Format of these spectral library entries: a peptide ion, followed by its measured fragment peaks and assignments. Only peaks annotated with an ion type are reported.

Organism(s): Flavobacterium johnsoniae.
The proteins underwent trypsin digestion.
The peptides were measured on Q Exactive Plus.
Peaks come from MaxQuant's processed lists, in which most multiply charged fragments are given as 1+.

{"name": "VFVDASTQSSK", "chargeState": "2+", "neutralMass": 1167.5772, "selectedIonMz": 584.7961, "productMz": [84.045, 84.081, 120.081, 147.113, 161.092, 171.076, 189.087, 215.101, 219.149, 247.144, 321.176, 449.235, 637.319, 708.354, 823.379, 922.449, 1069.512], "rel_int": [5, 15, 65, 4, 8, 10, 7, 4, 100, 62, 9, 6, 19, 22, 62, 91, 16], "annotation": ["Q-NH3 immonium", "K-NH3 immonium", "F immonium", "y1", "int. ST-CO", "int. ST-H2O", "int. ST", "int. VD", "a2", "b2", "y3", "y4", "y6", "y7", "y8", "y9", "y10"]}
Reliability: 0.99